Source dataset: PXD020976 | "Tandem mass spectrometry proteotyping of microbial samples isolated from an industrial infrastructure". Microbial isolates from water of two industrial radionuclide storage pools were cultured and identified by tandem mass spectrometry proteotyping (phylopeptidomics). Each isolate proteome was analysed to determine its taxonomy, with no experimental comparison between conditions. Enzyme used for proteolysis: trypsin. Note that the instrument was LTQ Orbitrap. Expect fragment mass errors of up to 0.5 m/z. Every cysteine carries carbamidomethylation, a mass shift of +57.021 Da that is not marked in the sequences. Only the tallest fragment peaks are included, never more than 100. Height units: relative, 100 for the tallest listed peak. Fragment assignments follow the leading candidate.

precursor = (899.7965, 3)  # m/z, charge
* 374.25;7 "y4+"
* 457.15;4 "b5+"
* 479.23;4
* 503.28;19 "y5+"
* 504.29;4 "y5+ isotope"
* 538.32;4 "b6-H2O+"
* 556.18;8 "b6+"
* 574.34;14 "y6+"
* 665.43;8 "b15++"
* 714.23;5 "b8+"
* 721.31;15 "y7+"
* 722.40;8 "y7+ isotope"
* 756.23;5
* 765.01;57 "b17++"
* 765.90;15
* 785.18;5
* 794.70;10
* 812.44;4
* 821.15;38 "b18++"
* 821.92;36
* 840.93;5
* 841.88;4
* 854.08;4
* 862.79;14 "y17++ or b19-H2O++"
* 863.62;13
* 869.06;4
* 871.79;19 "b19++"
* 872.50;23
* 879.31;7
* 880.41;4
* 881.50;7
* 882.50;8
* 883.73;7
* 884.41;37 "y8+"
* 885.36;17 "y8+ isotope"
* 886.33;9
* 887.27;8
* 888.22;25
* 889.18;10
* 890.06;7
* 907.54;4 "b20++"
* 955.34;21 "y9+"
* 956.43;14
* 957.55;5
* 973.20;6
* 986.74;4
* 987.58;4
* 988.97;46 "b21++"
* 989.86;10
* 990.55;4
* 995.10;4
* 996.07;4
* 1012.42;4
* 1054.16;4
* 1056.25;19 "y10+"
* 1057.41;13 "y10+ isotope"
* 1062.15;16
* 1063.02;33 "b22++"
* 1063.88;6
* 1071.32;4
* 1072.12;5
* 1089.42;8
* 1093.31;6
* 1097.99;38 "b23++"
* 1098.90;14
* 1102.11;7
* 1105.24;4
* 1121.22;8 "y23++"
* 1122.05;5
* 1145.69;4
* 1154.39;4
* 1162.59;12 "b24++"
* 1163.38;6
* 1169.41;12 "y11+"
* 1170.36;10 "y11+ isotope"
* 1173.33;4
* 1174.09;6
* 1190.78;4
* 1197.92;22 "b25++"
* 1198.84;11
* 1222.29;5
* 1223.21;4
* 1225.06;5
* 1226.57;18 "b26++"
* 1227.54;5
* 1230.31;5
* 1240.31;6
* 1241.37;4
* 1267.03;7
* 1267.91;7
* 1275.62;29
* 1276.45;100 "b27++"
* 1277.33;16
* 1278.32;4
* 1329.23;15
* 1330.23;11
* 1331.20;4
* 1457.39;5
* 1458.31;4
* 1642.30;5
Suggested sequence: QGATVVGTATSEAGVQAITAYFAEAGVK
Conf.: high, 99%
Alternatives: none in contention
PTMs: none; Elemental formula: C118H189N31O41; Theoretical neutral mass: 2696.3657 Da; Error: +0.7 ppm; Cleavages seen: 15 of 27; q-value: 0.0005; Protein match: 3-oxoacyl-[acyl-carrier-protein] reductase (fabG_5, A0ABN9HXP6); Position in protein: 30-57; Measured neutral mass: 2696.368 Da; Residues whose order the peaks leave open: Q1-V5, G7-T8, A9-V15, Q16-A17